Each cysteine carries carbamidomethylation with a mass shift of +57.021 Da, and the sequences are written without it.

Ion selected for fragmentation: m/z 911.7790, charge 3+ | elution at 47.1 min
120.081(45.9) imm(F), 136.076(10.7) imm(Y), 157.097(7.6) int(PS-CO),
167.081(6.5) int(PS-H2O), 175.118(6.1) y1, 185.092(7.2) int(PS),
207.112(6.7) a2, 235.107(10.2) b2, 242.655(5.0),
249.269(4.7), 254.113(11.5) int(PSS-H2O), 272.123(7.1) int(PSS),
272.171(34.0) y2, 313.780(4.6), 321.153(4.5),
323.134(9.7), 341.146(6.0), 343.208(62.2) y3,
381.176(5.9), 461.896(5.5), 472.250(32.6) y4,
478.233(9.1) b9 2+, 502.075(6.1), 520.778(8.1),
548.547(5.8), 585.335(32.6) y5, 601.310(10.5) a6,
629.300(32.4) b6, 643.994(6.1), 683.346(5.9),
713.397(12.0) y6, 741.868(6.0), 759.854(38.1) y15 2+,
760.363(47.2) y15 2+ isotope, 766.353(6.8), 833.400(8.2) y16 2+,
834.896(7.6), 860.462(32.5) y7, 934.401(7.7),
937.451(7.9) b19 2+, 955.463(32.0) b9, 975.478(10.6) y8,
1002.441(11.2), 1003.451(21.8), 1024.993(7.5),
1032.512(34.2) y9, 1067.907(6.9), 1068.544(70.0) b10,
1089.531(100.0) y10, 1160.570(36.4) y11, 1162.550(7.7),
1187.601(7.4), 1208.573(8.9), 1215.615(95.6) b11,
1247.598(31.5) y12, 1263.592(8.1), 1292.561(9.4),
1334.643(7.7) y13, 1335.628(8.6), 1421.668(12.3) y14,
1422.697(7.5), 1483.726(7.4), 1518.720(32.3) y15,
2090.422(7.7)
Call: YALSGHPTQIFPSSSAGGDFQLEAPR
Confidence: firm, 99%
Modified residues: none
Chemical formula: C122H181N33O39
Error: -1.6 ppm
Intensity explained: 81%
Protein: Zinc finger protein 169 (ZNF169, Q14929)
Location: 110-135

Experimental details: Organism(s): Homo sapiens. Fragmentation method: HCD.